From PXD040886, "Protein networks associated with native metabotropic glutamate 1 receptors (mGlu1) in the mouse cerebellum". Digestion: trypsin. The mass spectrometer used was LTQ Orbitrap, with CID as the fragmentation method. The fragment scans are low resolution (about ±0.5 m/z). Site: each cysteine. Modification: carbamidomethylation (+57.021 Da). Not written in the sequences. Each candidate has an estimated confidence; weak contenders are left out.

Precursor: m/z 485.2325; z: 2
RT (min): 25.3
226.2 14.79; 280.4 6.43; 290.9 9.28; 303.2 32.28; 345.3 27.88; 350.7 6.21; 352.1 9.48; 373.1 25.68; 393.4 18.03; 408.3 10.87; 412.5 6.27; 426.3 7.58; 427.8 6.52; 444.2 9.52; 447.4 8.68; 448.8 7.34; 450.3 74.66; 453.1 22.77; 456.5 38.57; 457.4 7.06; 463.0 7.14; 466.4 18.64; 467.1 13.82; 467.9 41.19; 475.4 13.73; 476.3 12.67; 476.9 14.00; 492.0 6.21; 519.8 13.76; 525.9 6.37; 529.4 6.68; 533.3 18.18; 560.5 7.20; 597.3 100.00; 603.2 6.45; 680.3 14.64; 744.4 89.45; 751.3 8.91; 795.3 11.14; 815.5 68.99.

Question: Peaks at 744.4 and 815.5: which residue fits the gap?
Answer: The gap is 71.1, which matches alanine (A), residue mass 71.0.

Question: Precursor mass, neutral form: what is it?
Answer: With 1.00728 as the proton mass, (m/z − 1.00728) × 2 = 968.450 Da.

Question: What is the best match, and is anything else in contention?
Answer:
#1 GPAFM(ox)FGAR (99%)

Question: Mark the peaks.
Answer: 226.2 -> b(3), 303.2 -> y(3), 345.3 -> a(4), 373.1 -> b(4) or y(6)(2+), 408.3 -> y(7)(2+), 450.3 -> y(4), 456.5 -> y(8)(2+), 597.3 -> y(5), 744.4 -> y(6), 795.3 -> b(8), 815.5 -> y(7)

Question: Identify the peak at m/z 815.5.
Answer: m/z 815.5 corresponds to y(7), i.e. the last 7 residues (AFMFGAR), charge 1+.

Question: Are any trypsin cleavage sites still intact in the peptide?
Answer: None present.

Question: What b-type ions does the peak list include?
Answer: b3 and b8.